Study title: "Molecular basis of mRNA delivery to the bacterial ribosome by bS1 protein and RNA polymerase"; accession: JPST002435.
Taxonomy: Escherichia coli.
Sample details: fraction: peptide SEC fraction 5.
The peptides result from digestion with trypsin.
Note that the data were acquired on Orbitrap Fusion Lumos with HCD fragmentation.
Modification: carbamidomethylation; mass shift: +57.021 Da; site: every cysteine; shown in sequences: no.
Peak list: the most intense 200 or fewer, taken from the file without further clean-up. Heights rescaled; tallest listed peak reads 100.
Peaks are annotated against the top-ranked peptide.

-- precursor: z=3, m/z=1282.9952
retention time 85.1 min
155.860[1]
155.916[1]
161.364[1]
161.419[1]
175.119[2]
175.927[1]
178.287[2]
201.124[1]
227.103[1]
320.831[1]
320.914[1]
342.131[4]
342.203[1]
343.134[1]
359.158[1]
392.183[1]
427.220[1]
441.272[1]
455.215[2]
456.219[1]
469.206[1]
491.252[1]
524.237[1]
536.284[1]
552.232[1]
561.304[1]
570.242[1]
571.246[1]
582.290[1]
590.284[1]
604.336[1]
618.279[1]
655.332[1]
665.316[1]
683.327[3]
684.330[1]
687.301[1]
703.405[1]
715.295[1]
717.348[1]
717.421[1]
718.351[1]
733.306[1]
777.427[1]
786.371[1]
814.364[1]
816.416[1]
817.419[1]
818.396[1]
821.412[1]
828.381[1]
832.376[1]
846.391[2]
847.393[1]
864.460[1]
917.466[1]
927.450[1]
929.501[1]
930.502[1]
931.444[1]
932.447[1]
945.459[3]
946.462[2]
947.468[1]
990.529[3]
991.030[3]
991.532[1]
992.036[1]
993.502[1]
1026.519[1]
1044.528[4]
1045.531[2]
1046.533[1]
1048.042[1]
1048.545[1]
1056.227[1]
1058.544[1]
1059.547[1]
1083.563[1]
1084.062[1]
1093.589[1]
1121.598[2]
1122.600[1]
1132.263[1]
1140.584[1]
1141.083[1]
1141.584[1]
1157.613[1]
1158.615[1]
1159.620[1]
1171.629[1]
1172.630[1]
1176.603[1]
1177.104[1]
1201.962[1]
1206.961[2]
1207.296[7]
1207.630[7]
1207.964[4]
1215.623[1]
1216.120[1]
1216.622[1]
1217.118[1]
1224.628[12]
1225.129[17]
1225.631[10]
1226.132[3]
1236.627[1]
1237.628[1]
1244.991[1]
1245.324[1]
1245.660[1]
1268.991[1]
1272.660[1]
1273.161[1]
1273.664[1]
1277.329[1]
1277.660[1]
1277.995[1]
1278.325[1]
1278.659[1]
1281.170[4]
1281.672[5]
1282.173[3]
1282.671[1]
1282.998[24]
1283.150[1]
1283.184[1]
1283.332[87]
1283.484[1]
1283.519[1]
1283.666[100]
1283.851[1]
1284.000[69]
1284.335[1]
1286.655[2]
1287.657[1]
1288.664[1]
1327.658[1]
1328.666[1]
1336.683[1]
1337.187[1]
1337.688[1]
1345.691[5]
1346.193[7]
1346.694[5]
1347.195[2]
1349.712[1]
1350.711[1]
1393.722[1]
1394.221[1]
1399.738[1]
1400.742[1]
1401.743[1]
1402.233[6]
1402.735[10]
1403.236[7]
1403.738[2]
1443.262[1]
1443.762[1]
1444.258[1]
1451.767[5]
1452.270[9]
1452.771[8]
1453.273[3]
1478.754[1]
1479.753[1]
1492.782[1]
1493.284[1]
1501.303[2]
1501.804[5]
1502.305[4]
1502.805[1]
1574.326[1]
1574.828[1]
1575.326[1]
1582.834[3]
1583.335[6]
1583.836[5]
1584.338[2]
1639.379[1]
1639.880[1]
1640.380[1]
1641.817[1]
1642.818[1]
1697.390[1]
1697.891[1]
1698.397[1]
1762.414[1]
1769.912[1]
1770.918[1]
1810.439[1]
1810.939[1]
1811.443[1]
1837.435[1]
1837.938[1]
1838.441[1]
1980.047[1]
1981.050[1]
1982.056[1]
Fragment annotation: 175.119 = y1; 536.284 = y4; 777.427 = y7; 864.460 = y8; 993.502 = y9; 1121.598 = y10; 561.304 = y10++; 1236.627 = y11; 1349.712 = y12; 1478.754 = y13; 1641.817 = y14; 821.412 = y14++; 1769.912 = y15; 1980.047 = y17; 990.529 = y17++; 1048.042 = y18++; 1083.563 = y19++; 1140.584 = y20++; 1224.628 = y22++; 1281.170 = y23++; 1345.691 = y24++; 1402.233 = y25++; 1451.767 = y26++; 1501.303 = y27++; 1582.834 = y28++; 1639.379 = y29++; 1206.961 = y32+++; 455.215 = b4; 570.242 = b5; 683.327 = b6; 846.391 = b7; 945.459 = b8; 1044.528 = b9; 1157.613 = b10; 1286.655 = b11; 1399.738 = b12; 1215.623 = y22-H2O++; 1272.660 = y23-NH3++; 1336.683 = y24-H2O++; 1337.187 = y24-NH3++; 1393.722 = y25-NH3++; 1443.262 = y26-NH3++; 1492.782 = y27-NH3++; 1574.326 = y28-NH3++; 552.232 = b5-H2O; 665.316 = b6-H2O; 828.381 = b7-H2O; 927.450 = b8-H2O; 1026.519 = b9-H2O; 1176.603 = b21-NH3++; 201.124 = a2; 427.220 = a4; 655.332 = a6; 818.396 = a7; 917.466 = a8; 1277.329 = prec-NH3+++; 1282.998 = prec+++; 227.103 = internal PE; 342.131 = internal PED; 342.203 = internal VIE; 392.183 = internal DIY; 441.272 = internal VVIE; 469.206 = internal PANAD; 491.252 = internal DIYV; 618.279 = internal PEDIY; 717.348 = internal PEDIYV; 343.134 = internal PED isotope; 456.219 = b4 isotope; 571.246 = b5 isotope; 684.330 = b6 isotope; 718.351 = internal PEDIYV isotope; 847.393 = b7 isotope; 946.462 = b8 isotope; 947.468 = b8 2nd isotope; 991.030 = y17++ isotope; 991.532 = y17++ 2nd isotope; 992.036 = y17++ 3rd isotope; 1045.531 = b9 isotope; 1046.533 = b9 2nd isotope; 1048.545 = y18++ isotope; 1084.062 = y19++ isotope; 1122.600 = y10 isotope; 1141.083 = y20++ isotope; 1141.584 = y20++ 2nd isotope; 1158.615 = b10 isotope; 1159.620 = b10 2nd isotope; 1177.104 = b21-NH3++ isotope; 1207.296 = y32+++ isotope; 1207.630 = y32+++ 2nd isotope; 1207.964 = y32+++ 3rd isotope; 1216.120 = y22-H2O++ isotope; 1216.622 = y22-H2O++ 2nd isotope; 1217.118 = y22-H2O++ 3rd isotope; 1225.129 = y22++ isotope; 1225.631 = y22++ 2nd isotope; 1226.132 = y22++ 3rd isotope; 1237.628 = y11 isotope; 1273.161 = y23-NH3++ isotope; 1273.664 = y23-NH3++ 2nd isotope; 1277.660 = prec-NH3+++ isotope; 1277.995 = prec-NH3+++ 2nd isotope; 1278.325 = prec-NH3+++ 3rd isotope; 1281.672 = y23++ isotope; 1282.173 = y23++ 2nd isotope; 1282.671 = y23++ 3rd isotope; 1283.332 = prec+++ isotope; 1283.666 = prec+++ 2nd isotope; 1284.000 = prec+++ 3rd isotope; 1287.657 = b11 isotope; 1288.664 = b11 2nd isotope; 1337.688 = y24-NH3++ isotope; 1346.193 = y24++ isotope; 1346.694 = y24++ 2nd isotope; 1347.195 = y24++ 3rd isotope; 1350.711 = y12 isotope; 1394.221 = y25-NH3++ isotope; 1400.742 = b12 isotope; 1401.743 = b12 2nd isotope; 1402.735 = y25++ isotope; 1403.236 = y25++ 2nd isotope; 1403.738 = y25++ 3rd isotope; 1443.762 = y26-NH3++ isotope; 1444.258 = y26-NH3++ 2nd isotope; 1452.270 = y26++ isotope; 1452.771 = y26++ 2nd isotope; 1453.273 = y26++ 3rd isotope; 1479.753 = y13 isotope; 1493.284 = y27-NH3++ isotope; 1501.804 = y27++ isotope; 1502.305 = y27++ 2nd isotope; 1502.805 = y27++ 3rd isotope; 1574.828 = y28-NH3++ isotope; 1575.326 = y28-NH3++ 2nd isotope; 1583.335 = y28++ isotope; 1583.836 = y28++ 2nd isotope; 1584.338 = y28++ 3rd isotope; 1639.880 = y29++ isotope; 1640.380 = y29++ 2nd isotope; 1642.818 = y14 isotope; 1770.918 = y15 isotope; 1981.050 = y17 isotope; 1982.056 = y17 2nd isotope
Peptide: DLPEDIYVVIEIPANADPIKYEIDKESGALFVDR (firm, 99%)
Elemental formula: C175H272N40O57 | Theoretical neutral mass: 3845.9615 Da | Error: +0.6 ppm | Matched intensity: 95% | Cleavages seen: 25 of 33 | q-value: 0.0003 | Observed mass: 3845.964 Da